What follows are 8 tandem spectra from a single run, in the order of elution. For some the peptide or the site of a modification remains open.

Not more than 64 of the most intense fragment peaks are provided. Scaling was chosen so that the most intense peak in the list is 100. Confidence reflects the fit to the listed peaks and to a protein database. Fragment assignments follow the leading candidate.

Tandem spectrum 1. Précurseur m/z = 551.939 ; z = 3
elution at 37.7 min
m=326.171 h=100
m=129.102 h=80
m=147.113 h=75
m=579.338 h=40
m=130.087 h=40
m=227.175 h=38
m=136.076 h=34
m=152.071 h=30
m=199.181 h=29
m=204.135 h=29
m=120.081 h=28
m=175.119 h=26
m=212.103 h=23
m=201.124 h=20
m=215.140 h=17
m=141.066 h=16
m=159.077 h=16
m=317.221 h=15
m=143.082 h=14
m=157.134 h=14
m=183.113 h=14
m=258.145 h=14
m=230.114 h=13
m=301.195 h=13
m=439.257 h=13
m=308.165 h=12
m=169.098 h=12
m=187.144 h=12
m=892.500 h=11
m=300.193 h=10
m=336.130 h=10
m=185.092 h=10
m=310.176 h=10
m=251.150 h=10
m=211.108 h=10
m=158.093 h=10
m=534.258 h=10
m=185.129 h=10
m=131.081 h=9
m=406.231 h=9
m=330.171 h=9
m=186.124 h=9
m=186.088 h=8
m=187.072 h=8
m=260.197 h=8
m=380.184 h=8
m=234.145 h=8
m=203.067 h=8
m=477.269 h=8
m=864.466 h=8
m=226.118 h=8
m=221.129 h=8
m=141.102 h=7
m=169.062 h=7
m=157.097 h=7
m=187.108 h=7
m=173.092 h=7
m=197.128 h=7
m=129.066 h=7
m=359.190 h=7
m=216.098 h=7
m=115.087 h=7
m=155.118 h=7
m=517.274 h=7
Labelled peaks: 131.081 = a2 | 141.066 = b2-H2O | 158.093 = y1-NH3 | 159.077 = b2 | 175.119 = y1 | 212.103 = b3-H2O | 230.114 = b3 | 579.338 = y5 | 864.466 = y8
ID: ASAAASAGDSGEVPAHVR with an M+1 precursor
Assignment confidence: 0.70
Neutral mass: 1652.795 Da (M+1 peak)

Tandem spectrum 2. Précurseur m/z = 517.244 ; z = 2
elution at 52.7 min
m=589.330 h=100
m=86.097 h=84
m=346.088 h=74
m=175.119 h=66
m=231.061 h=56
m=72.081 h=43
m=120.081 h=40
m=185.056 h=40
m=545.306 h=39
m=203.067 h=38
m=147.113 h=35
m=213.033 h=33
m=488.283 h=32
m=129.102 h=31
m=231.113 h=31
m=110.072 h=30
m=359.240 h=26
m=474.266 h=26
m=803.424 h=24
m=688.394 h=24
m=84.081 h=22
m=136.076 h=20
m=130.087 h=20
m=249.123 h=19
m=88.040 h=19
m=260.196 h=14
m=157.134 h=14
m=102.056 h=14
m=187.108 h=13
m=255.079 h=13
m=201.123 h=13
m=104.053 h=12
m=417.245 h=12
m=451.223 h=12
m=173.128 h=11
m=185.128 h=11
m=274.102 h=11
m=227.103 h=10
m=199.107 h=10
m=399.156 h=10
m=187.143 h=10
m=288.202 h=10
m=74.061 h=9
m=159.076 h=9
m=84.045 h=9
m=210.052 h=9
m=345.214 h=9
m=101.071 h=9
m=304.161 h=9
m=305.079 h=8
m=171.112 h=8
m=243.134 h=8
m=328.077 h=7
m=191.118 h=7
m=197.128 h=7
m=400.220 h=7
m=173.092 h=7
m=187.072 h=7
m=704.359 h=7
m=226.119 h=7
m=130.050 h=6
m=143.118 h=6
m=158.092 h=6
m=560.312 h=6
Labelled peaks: 72.081 = immonium V | 74.061 = immonium T | 84.045 = immonium E-H2O | 86.097 = immonium L/I | 88.040 = a1 | 102.056 = immonium E | 157.134 = int(AL-CO) | 158.092 = y1-NH3 | 173.092 = int(TA) | 173.128 = int(VT-CO) | 175.119 = y1 | 185.128 = int(AL) | 201.123 = int(VT) | 203.067 = a2 | 231.061 = b2 | 243.134 = int(LE) | 304.161 = y2 | 328.077 = b3-H2O | 346.088 = b3 | 400.220 = y3-NH3 | 417.245 = y3 | 488.283 = y4 | 589.330 = y5 | 688.394 = y6 | 803.424 = y7
ID: DDDVTALER
Assignment confidence: 0.90
Could also be: DDVDTAIER (confidence 0.10)
Calculated mass: 1032.4724 Da; Neutral mass: 1032.473 Da

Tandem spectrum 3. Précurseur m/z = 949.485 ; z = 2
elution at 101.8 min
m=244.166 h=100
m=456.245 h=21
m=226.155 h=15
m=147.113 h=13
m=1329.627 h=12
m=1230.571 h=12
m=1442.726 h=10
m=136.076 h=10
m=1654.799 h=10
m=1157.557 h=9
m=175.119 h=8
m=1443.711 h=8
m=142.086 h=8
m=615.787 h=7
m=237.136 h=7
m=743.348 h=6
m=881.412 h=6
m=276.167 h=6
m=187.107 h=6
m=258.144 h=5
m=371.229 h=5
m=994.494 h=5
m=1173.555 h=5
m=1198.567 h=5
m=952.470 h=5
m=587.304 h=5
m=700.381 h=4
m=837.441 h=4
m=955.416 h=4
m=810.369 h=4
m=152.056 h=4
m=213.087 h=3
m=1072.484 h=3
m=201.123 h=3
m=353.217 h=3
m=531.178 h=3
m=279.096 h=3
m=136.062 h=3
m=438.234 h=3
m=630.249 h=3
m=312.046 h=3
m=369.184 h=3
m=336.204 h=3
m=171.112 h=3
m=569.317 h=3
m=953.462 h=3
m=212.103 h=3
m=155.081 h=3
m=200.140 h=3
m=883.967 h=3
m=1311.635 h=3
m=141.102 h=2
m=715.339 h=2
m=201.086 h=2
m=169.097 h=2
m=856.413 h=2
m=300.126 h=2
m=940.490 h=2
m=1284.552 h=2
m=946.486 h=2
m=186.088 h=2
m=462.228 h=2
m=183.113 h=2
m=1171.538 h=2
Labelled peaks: 136.076 = immonium Y | 147.113 = y1 | 183.113 = int(LS-H2O) | 201.123 = int(LS) | 213.087 = int(PD) | 226.155 = y2-H2O | 244.166 = y2 | 258.144 = b2 | 279.096 = int(DY) | 353.217 = b3-H2O | 371.229 = b3 | 438.234 = y4-H2O | 456.245 = y4 | 587.304 = b5 | 615.787 = b10 2+ | 700.381 = b6 | 837.441 = b7 | 940.490 = precursor-H2O 2+ | 946.486 = y8 | 952.470 = b8 | 1198.567 = y10 | 1230.571 = b10 | 1311.635 = y11 | 1329.627 = b11 | 1442.726 = b12 | 1654.799 = b14
ID: K[Carboxymethyl]ALSELHDYDVIPDPK
Assignment confidence: 0.75
Neutral mass: 1896.955 Da

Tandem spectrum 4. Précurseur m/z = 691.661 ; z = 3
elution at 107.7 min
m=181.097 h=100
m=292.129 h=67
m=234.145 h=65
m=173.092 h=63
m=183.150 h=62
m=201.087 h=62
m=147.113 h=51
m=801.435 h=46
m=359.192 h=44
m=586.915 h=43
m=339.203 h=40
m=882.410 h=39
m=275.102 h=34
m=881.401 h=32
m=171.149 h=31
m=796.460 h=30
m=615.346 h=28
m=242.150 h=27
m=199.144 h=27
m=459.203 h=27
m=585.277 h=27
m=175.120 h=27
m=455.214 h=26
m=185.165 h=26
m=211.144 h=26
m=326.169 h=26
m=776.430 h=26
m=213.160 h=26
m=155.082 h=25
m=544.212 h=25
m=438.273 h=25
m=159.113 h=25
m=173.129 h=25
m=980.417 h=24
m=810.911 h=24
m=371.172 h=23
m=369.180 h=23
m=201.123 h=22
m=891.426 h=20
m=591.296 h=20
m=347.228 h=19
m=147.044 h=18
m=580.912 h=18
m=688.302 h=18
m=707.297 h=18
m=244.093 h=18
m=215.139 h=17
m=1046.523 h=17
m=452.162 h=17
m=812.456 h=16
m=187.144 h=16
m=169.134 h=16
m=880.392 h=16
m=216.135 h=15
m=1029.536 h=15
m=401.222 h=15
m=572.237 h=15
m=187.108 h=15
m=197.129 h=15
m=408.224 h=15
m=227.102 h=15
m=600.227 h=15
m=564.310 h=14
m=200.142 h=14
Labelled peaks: 147.113 = y1 | 216.135 = y2-H2O | 234.145 = y2 | 275.102 = b2-NH3 | 292.129 = b2 | 326.169 = int(DLP) | 347.228 = y3 | 371.172 = int(C[Carbamidomethyl]PI) | 401.222 = y7 2+ | 452.162 = b3 | 455.214 = int(PIDE) | 591.296 = y5 | 707.297 = int(PIEHDD) | 801.435 = y7 | 810.911 = y14 2+ | 882.410 = y15-NH3 2+ | 1029.536 = y9
ID: YQC[Carbamidomethyl]PIEHDDLPIDEISK with an M+1 precursor
Assignment confidence: 0.99
Calculated mass: 2070.9568 Da; Neutral mass: 2071.961 Da (M+1 peak)

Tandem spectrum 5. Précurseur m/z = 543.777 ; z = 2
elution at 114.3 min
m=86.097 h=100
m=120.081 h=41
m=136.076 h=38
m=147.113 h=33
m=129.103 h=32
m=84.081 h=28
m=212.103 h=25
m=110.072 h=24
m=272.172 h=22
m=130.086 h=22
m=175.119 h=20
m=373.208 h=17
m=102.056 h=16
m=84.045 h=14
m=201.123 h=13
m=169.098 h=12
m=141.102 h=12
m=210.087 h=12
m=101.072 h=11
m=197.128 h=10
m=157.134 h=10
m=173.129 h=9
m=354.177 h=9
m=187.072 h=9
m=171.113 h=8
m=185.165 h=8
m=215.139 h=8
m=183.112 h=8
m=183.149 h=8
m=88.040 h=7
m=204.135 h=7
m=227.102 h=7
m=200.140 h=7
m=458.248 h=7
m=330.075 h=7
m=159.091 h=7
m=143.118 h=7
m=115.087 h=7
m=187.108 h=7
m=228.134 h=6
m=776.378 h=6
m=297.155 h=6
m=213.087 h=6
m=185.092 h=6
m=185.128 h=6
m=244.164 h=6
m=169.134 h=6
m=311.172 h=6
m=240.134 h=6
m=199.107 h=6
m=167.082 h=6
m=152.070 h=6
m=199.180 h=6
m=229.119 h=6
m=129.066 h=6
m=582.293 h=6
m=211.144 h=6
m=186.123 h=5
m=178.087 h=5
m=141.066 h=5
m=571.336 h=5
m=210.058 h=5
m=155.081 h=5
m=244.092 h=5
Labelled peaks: 84.045 = immonium E-H2O | 84.081 = immonium K-NH3 | 88.040 = immonium D | 101.072 = immonium Q | 102.056 = immonium E | 129.103 = y1-H2O | 130.086 = y1-NH3 | 147.113 = y1 | 186.123 = y2-H2O | 187.108 = y2-NH3 | 204.135 = y2 | 212.103 = b2 | 311.172 = b3 | 776.378 = y7
ID: PNVTVEDQGK
Assignment confidence: 0.60
Neutral mass: 1085.539 Da

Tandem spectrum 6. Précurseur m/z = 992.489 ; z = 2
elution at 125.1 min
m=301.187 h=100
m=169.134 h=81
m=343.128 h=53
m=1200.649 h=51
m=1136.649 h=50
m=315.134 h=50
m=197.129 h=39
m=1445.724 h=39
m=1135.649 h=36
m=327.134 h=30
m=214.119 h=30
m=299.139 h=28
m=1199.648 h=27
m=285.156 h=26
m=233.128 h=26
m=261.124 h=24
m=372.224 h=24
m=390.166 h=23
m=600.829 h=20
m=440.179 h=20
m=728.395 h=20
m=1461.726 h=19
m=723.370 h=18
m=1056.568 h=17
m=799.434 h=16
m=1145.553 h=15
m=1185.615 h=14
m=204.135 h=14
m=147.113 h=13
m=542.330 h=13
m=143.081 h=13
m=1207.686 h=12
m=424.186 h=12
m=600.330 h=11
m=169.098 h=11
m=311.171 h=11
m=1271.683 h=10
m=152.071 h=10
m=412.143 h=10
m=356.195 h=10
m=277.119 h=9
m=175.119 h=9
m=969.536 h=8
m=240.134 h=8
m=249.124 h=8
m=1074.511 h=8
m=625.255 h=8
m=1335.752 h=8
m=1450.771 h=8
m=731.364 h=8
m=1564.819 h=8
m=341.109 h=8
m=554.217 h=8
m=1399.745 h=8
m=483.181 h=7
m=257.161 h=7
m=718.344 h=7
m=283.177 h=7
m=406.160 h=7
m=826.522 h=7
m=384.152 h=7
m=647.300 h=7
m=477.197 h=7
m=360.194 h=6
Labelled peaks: 147.113 = y1 | 204.135 = y2 | 283.177 = y3-H2O | 299.139 = a2 | 301.187 = y3 | 327.134 = b2 | 360.194 = int(VPY) | 372.224 = y4 | 390.166 = int(PYE) | 440.179 = b3 | 477.197 = int(PYES) | 542.330 = y6 | 647.300 = int(PYESGL) | 723.370 = y15 2+ | 728.395 = y8 | 799.434 = y9 | 969.536 = y11 | 1056.568 = y12 | 1185.615 = y13 | 1445.724 = y15
ID: YYP[Oxidation]VPYESGLAGEGLAPGK
Assignment confidence: 0.55
Could also be: YYPVP[Oxidation]YESGLAGEGLAPGK (confidence 0.15)
Neutral mass: 1982.963 Da

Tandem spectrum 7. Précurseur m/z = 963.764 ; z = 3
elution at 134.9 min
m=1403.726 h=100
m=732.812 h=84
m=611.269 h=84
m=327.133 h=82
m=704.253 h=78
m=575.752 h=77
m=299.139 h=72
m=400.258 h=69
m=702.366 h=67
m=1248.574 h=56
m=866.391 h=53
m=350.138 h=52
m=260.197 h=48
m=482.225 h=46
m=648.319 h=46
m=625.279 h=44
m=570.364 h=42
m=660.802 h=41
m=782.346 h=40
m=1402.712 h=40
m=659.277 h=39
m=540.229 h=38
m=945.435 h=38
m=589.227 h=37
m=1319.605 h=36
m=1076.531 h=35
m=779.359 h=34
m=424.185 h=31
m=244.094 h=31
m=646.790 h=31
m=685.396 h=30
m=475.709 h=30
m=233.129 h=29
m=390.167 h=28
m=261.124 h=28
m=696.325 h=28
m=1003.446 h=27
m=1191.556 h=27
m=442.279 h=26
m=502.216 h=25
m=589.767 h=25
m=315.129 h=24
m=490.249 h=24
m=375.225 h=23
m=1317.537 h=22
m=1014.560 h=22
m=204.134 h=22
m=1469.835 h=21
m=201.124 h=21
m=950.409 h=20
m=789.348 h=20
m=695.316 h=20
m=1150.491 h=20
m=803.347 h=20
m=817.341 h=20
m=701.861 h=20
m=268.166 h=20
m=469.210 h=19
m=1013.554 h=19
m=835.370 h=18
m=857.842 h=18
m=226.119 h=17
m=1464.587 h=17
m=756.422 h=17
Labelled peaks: 244.094 = int(AGD) | 260.197 = y2 | 315.129 = int(AAGD) | 350.138 = b3 | 375.225 = y3 | 482.225 = y9 2+ | 490.249 = y4 | 589.227 = int(PSMSAD) | 648.319 = y6 | 779.359 = y7 | 866.391 = y8 | 945.435 = y9-H2O | 1003.446 = b19-H2O 2+ | 1076.531 = y10 | 1191.556 = y11 | 1248.574 = y12 | 1319.605 = y13
ID: VC[Trioxidation]VFGDQHHLDEAAAGDIPSMSADDLK
Assignment confidence: 0.40
Neutral mass: 2888.270 Da

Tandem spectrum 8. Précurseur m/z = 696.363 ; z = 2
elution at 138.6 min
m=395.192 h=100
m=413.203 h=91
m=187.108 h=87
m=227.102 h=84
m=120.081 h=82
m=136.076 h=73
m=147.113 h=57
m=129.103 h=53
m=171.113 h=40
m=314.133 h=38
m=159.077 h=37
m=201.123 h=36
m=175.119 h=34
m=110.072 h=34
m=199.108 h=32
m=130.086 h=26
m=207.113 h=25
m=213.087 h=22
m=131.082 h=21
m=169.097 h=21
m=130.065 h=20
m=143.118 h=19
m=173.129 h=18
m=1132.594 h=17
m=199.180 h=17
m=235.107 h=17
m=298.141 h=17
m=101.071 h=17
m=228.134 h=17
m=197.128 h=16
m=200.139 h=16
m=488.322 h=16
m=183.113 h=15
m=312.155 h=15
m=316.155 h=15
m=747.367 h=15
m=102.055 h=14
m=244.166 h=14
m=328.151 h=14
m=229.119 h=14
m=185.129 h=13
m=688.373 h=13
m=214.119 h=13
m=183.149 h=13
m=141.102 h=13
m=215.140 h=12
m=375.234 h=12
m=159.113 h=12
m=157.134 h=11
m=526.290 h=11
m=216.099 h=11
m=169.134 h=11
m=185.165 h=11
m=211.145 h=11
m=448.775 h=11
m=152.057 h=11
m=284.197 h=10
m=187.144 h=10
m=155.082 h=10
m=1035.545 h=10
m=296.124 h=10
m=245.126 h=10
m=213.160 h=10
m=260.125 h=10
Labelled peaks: 131.082 = a2 | 159.077 = b2 | 175.119 = y1 | 245.126 = y2-NH3 | 260.125 = b3 | 375.234 = y3 | 488.322 = y4 | 688.373 = y5-H2O | 1035.545 = y8 | 1132.594 = y9
ID: SATPTDLW[Dioxidation]ILSR
Assignment confidence: 0.35
Neutral mass: 1390.711 Da

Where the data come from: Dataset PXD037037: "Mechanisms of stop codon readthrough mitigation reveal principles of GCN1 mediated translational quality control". Species in the dataset: Caenorhabditis elegans and Homo sapiens. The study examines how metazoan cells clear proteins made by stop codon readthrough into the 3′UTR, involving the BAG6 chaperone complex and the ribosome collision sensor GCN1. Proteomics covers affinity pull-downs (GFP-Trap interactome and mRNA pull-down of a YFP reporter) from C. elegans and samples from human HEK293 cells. Digestion was done with trypsin. Measured on Q Exactive HF (HCD).